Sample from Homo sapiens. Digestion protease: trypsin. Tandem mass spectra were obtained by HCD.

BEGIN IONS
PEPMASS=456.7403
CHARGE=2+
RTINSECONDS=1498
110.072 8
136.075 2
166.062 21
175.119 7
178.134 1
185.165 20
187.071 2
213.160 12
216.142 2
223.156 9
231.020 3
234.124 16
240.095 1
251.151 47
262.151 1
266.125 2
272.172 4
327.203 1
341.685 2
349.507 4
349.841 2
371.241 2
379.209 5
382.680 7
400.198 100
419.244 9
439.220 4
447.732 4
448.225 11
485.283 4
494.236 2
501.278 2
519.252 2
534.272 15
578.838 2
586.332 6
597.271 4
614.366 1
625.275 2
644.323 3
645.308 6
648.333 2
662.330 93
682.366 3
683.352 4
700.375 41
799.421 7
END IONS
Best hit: IHQDMIR, probability 98%
Mods: none
Precursor error: +1.5 ppm
Bonds covered: 6 of 6
Measured neutral mass: 911.466 Da
Residues the ladder does not order: none
Peak identities: y1 +R at 175.12 | y3 +MI at 419.24 | y4 +D at 534.27 | y5 +Q at 662.33 | y6 2+ +H at 400.20 | b2 +IH at 251.15 | b3 +Q at 379.21 | b4 +D at 494.24 | b5 +M at 625.28 | y5-H2O at 644.32 | y5-NH3 at 645.31 | a2 at 223.16 | prec-H2O 2+ at 447.73 | prec-NH3 2+ at 448.23 | internal-HQ at 266.13 | imm H at 110.07